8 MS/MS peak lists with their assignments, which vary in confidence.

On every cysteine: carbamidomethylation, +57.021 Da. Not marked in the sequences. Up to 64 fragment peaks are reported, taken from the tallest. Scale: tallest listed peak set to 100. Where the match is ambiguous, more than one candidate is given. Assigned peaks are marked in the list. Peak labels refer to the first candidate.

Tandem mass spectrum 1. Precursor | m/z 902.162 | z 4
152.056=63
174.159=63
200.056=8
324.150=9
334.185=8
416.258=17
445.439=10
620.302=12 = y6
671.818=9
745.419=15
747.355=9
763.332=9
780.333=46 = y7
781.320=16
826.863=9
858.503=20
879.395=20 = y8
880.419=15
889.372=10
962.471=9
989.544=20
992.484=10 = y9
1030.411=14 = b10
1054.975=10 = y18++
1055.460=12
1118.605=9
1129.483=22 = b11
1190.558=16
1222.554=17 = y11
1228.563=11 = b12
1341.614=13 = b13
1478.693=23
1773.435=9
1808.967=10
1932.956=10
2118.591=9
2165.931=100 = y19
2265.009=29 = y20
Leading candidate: GGYDQGPPEEVVLVGVFSHQCQDDIVCNNTSGK
P(correct): 90%
Precursor neutral mass: 3604.619 Da

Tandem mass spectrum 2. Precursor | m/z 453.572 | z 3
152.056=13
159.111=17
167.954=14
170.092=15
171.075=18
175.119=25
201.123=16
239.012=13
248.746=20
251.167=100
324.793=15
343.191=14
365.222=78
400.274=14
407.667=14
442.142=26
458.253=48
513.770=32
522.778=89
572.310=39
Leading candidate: no peptide assigned
Precursor neutral mass: 1357.694 Da

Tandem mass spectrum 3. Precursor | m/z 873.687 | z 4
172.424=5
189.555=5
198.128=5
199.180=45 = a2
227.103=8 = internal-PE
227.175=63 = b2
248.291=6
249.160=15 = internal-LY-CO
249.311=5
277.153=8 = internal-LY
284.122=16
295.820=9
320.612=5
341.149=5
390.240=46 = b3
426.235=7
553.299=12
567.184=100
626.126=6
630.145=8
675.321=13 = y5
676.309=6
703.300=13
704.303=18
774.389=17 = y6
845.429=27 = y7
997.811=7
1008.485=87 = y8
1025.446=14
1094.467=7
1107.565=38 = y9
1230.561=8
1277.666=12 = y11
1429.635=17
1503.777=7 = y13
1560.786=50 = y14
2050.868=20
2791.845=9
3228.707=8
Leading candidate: LLYLGAASGTTVSHCSDVVGPEGIVYAVEFSHR
P(correct): 90%
Precursor neutral mass: 3490.719 Da

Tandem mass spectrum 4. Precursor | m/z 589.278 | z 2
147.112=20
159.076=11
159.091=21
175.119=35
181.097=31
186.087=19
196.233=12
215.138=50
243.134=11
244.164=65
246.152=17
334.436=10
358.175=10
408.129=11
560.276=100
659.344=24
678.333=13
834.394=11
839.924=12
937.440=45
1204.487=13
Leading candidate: unassigned
Precursor neutral mass: 1176.541 Da

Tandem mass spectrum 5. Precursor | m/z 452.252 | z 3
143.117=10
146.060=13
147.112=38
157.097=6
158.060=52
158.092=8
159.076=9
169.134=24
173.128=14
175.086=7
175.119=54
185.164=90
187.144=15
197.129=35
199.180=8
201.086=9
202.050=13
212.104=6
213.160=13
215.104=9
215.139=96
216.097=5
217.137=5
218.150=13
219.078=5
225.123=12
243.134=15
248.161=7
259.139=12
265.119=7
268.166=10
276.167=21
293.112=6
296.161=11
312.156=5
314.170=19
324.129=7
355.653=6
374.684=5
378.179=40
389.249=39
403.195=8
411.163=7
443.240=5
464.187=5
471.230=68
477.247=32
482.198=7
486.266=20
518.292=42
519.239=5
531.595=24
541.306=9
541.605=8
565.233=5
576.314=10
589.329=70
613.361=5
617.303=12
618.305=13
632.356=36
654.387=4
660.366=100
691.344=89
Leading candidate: no reliable match
Precursor neutral mass: 1353.734 Da

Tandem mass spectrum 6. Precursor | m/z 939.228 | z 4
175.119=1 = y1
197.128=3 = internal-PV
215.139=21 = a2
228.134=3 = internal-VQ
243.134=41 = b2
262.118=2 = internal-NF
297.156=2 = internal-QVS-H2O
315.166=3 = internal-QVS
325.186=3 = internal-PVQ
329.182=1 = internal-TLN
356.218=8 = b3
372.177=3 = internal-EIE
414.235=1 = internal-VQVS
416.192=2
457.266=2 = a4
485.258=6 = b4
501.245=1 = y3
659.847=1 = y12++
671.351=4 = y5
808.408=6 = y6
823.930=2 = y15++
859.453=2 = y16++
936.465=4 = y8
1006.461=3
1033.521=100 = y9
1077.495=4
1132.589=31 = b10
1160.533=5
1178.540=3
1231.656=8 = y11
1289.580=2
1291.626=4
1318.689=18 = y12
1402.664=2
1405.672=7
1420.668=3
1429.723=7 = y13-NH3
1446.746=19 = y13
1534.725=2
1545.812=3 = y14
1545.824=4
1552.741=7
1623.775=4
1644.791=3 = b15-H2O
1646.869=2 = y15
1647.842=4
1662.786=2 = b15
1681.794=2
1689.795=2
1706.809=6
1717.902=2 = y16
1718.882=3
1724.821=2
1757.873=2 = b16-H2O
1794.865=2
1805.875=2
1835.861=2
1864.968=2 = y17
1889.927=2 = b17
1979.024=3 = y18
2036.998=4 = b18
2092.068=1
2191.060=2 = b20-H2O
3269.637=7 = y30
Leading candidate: LEIEPVQVSHDQDATLNFATVQSVVPGAHGLYYR
P(correct): 99%
Precursor neutral mass: 3752.883 Da

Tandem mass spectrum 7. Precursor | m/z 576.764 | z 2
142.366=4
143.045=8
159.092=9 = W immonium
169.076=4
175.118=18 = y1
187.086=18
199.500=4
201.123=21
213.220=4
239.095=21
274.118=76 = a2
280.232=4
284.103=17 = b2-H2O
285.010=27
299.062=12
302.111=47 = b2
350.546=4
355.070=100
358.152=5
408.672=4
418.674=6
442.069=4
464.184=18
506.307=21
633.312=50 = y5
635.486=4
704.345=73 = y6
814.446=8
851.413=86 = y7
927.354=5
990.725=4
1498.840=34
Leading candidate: DWFAGNTWR
P(correct): 85%
Could also be: none of these, 15%
Precursor neutral mass: 1151.513 Da

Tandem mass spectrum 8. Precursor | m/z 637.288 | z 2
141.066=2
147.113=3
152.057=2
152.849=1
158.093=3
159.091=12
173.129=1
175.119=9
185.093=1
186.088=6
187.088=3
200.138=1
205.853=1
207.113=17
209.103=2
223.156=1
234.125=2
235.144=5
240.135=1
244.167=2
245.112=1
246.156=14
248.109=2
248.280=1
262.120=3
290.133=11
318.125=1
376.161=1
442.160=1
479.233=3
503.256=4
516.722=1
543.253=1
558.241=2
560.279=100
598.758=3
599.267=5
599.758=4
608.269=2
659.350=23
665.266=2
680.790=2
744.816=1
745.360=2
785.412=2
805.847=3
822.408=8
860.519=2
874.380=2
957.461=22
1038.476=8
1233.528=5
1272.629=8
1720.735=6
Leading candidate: unassigned
Precursor neutral mass: 1272.561 Da

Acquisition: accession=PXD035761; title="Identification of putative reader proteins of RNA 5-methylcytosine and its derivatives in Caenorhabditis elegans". The sample originates from Caenorhabditis elegans. The protease used was trypsin. The instrument was Q Exactive. Fragment peaks have been charge-reduced to 1+ wherever their charge could be determined.